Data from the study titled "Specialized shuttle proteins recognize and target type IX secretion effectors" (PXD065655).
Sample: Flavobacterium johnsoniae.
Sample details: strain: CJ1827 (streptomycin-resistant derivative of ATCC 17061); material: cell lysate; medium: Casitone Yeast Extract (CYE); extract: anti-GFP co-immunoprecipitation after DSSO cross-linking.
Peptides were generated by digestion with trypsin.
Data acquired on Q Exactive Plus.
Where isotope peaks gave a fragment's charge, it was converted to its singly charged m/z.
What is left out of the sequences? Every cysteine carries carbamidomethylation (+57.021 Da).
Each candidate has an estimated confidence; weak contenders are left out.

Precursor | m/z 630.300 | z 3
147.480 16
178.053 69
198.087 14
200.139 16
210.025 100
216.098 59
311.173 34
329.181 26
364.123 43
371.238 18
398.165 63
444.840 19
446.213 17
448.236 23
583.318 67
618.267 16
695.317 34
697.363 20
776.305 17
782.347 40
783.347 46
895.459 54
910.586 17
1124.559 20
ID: TIFERFTQAEECTTR (60%)
Precursor neutral mass: 1887.878 Da
Peak identities:
398.165 y_6++
895.459 b_7
448.236 b_7++